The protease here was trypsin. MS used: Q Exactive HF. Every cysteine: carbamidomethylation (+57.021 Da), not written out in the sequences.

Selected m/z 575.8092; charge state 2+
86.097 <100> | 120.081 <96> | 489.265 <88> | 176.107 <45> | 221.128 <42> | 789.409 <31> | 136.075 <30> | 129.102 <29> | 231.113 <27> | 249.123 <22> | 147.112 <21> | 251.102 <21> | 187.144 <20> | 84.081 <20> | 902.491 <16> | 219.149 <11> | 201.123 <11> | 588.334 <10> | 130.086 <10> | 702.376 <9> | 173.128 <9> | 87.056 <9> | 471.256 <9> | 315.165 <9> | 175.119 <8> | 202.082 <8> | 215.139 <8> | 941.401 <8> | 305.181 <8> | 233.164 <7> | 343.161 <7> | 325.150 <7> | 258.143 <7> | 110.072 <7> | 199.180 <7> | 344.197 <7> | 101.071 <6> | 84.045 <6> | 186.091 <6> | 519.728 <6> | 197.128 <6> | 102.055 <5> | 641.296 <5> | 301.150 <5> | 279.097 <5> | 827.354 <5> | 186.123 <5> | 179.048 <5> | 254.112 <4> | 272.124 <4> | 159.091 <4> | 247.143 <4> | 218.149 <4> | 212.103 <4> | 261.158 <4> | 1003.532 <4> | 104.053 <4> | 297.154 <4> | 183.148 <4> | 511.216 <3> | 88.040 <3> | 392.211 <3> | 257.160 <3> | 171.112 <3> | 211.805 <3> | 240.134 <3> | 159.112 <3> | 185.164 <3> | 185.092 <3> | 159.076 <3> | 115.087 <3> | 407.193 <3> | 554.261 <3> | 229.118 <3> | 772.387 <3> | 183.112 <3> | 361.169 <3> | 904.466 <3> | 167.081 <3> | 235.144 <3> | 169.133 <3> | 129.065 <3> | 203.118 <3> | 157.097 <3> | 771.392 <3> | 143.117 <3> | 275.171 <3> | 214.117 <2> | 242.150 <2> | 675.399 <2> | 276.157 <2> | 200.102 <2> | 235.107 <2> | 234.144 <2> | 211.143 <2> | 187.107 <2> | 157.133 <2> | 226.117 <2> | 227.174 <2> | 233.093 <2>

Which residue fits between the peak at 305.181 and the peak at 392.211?
With a residue mass of 87.032, serine (S) matches the gap of 87.030.

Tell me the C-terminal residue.
The residue is lysine (K).

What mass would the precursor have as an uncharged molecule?
1149.604 Da. Working: subtract the proton mass 1.00728 from the m/z, then multiply by 2.

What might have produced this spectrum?
FTLSNVPSSAK
Estimated probability: 0.99
Competing matches: n/a

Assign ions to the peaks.
- L/I immonium, 86.097
- F immonium, 120.081
- y5, 489.265
- a2, 221.128
- y8, 789.409
- y1-18, 129.102
- b2-18, 231.113
- b2, 249.123
- y1, 147.112
- int(TL-28), 187.144
- K-17 immonium, 84.081
- y9, 902.491
- y2-17, 201.123
- y6, 588.334
- y1-17, 130.086
- y7, 702.376
- N immonium, 87.056
- y5-18, 471.256
- int(LSN), 315.165
- int(SN), 202.082
- int(TL), 215.139
- y3, 305.181
- int(PSSA), 343.161
- b3-18, 344.197
- int(VP), 197.128
- int(SNV), 301.150
- int(NV-28), 186.123
- int(PSS-18), 254.112
- int(PSS), 272.124
- y2, 218.149
- y10, 1003.532
- int(LSN-18), 297.154
- y4, 392.211
- int(PS), 185.092
- int(SA), 159.076
- y8-17, 772.387
- int(PS-18), 167.081
- int(VP-28), 169.133
- int(PS-28), 157.097
- y8-18, 771.392
- int(NV), 214.117

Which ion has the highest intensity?
m/z 86.097 is due to L/I immonium, that is, the immonium ion of leucine or isoleucine.

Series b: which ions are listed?
b2.

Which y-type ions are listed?
y1, y2, y3, y4, y5, y6, y7, y8, y9 and y10.